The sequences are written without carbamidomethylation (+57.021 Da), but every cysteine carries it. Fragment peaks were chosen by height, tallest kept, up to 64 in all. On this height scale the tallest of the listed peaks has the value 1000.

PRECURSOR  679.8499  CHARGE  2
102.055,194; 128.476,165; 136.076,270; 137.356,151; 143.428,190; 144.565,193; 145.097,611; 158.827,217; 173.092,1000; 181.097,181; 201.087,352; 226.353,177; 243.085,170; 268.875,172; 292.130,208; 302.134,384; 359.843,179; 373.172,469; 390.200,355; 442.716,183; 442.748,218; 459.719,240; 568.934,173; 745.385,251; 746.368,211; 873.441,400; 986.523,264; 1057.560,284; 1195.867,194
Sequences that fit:
1. TAEALQNQLNEK [0.99]
Calculated monoisotopic mass: 1357.6838 Da
Error: +1.1 ppm
Share of listed intensity explained: 57%
Backbone bonds with an ion: 6 of 11
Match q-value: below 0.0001
Protein match: Huntingtin-interacting protein 1-related protein (hip1, A0A8C4DZM6)
Position in protein: 615-626
Observed mass: 1357.685 Da
Ions assigned: 173.092: b2; 145.097: a2; 373.172: b4; 873.441: y7; 302.134: b3; 390.200: y3; 201.087: int. AE; 1057.560: y9; 986.523: y8; 745.385: y6; 102.055: Imm-E

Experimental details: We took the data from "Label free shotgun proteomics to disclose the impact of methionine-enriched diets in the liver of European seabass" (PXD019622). The sample material stems from Dicentrarchus labrax. Conditions of this sample: material: liver; time: 85 days of feeding. Digest: trypsin. The experiment used Q Exactive as its mass spectrometer.